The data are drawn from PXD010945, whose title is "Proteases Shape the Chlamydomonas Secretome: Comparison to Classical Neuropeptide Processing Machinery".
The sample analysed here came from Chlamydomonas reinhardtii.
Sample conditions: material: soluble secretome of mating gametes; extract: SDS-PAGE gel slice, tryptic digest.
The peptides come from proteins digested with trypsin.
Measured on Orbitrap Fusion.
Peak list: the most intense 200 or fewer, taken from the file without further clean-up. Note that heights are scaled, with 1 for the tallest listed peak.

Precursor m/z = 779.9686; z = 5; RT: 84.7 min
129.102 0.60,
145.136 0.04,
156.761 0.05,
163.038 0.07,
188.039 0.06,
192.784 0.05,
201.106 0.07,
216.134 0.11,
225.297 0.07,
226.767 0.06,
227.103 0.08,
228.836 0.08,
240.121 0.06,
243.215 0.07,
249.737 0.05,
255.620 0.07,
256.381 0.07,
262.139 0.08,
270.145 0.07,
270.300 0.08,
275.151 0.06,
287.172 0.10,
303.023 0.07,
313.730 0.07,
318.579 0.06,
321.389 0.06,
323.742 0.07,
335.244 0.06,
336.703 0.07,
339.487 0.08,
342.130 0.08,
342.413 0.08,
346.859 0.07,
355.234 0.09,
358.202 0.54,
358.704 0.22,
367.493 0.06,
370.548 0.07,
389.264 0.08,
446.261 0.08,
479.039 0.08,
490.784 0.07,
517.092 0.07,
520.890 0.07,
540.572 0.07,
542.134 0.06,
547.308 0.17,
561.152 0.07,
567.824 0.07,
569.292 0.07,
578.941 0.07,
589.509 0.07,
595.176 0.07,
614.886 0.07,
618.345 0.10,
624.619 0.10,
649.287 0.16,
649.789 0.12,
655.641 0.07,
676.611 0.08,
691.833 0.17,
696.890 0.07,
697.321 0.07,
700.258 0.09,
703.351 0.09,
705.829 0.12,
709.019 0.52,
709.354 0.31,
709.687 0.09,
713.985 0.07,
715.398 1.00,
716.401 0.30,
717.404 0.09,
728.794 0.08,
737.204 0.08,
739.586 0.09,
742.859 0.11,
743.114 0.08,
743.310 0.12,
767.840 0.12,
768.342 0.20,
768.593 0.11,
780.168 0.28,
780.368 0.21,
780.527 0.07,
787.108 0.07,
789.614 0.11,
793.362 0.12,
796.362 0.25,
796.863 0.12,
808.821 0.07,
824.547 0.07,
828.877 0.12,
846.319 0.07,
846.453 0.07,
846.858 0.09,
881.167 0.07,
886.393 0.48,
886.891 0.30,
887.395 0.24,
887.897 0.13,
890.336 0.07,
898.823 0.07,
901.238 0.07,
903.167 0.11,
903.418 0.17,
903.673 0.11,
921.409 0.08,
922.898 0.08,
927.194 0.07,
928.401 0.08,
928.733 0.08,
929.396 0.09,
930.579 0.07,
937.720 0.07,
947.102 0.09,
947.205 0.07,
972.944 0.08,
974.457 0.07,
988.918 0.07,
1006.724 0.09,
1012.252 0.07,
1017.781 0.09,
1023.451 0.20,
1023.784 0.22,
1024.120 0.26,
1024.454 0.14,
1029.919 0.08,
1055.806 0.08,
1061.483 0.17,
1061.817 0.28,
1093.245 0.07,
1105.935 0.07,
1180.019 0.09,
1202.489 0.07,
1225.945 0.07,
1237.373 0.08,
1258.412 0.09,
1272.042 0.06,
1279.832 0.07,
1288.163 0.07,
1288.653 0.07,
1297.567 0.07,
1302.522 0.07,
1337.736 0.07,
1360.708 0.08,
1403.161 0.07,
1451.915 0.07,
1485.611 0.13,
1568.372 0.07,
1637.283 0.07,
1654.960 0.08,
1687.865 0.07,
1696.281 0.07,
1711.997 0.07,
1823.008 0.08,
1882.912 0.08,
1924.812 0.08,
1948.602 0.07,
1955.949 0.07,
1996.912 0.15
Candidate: ASKPEDWDEREEIADPEDKKPEGWDDIPATIADK [0.90]
Chemical formula: C169H255N43O63
Monoisotopic mass: 3894.8072 Da
Precursor mass error: -0.1 ppm
Bonds covered: 11 of 33
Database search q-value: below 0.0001
Protein match: Calreticulin (Q9STD3)
Protein positions: 216-249
Taxon: Chlamydomonas reinhardtii
Precursor neutral mass: 3894.807 Da
Stretches of unproven order: A1-K3, P4-D8, E9-I13, P16-D26, I31-A32, D33-K34
Peak annotations: 262.139: y2; 446.261: y4; 547.308: y5; 618.345: y6; 715.398: y7; 358.202: y7^2; 709.019: y19^3; 287.172: b3; 929.396: b8; 793.362: b13^2; 828.877: b14^2; 886.393: b15^2; 1023.451: b26^3; 129.102: y1-18; 270.145: b3-17; 796.362: b7-18; 342.130: PED internal; 569.292: PATIAD internal; 700.258: PEGWDD internal; 358.704: y7^2 M+1; 709.354: y19^3 M+1; 709.687: y19^3 M+2; 716.401: y7 M+1; 717.404: y7 M+2; 886.891: b15^2 M+1; 887.395: b15^2 M+2; 887.897: b15^2 M+3; 1023.784: b26^3 M+1; 1024.120: b26^3 M+2; 1024.454: b26^3 M+3